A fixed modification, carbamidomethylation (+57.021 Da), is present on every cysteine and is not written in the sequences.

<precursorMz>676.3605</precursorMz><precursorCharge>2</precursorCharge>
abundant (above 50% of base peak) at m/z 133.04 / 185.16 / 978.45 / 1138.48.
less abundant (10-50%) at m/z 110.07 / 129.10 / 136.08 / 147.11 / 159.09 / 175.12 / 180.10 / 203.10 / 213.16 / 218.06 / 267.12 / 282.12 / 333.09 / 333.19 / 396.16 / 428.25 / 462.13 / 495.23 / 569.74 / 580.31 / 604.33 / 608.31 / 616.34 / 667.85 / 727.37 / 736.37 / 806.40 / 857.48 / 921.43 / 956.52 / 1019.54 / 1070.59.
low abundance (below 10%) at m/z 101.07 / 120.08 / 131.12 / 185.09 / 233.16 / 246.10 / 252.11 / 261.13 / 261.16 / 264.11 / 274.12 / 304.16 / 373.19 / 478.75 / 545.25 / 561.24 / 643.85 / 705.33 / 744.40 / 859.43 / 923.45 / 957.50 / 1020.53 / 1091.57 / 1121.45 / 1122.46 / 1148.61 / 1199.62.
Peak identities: 147.11 y1 +K; 333.19 y2 +W; 616.34 y5 +PSV; 744.40 y6 +Q; 857.48 y7 +L; 1070.59 y9 +NV; 604.33 y10++ +H; 282.12 b3 +GSH; 396.16 b4 +N; 495.23 b5 +V; 608.31 b6 +L; 736.37 b7 +Q; 1019.54 b10 +PSV; 129.10 y1-H2O; 727.37 y6-NH3; 264.11 b3-H2O; 667.85 precursor-NH3++; 101.07 immonium Q; 110.07 immonium H; 159.09 immonium W
Best candidate: GSHNVLQPSVWK, secure
Modifications: none
Chemical formula: C61H94N18O17
Precursor error: +1.5 ppm
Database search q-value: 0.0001
From protein: protein-glutamine gamma-glutamyltransferase (NEZAVI_LOCUS76, A0A9P0H0D0)
Protein's organism: Nezara viridula
Neutral mass: 1350.706 Da
Another precursor seems to contribute: VLCGDEPYLER (2+, m/z 675.82): 175.12 y1; 213.16 b2; 304.16 y2; 373.19 b3; 806.40 y6; 921.43 y7; 978.45 y8; 1138.48 y9

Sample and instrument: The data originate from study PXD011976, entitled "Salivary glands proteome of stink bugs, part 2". This sample is of Nezara viridula origin. Sample conditions: material: salivary glands; sex and stage: mature female; extract: soluble protein extract, trypsin digest. Peptides were produced with trypsin as the protease. The mass spectrometer used for acquisition was Q Exactive Plus.